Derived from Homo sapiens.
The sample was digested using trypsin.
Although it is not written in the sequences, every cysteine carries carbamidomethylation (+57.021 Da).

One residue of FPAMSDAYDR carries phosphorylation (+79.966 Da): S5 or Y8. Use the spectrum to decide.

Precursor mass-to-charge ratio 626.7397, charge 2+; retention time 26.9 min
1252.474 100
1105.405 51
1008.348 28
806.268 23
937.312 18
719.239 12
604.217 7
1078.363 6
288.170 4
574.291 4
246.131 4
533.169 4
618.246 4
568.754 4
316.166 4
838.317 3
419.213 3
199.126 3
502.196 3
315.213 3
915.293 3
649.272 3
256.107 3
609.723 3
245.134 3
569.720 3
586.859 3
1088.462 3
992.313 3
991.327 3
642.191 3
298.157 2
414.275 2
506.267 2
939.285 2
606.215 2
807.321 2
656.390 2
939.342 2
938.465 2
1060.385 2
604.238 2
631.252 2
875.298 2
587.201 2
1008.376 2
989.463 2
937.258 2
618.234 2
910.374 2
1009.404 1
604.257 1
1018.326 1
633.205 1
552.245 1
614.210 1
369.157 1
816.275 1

Agreement with y3 at 533.169, y4 at 604.217 and y5 at 719.239 is found for Y8 but not for S5. Site = Y8; peptide = FPAMSDAY[Phospho]DR.

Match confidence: almost certain, 99%
Fragment ions:
mz,ion
533.169,y3
604.217,y4
719.239,y5
806.268,y6
937.312,y7
1008.348,y8
1105.405,y9
316.166,b3
649.272,b6
1078.363,b9
991.327,y8-NH3
298.157,b3-H2O
631.252,b6-H2O
288.170,a3
618.234,parent-NH3++
1252.474,parent
502.196,int PAMSD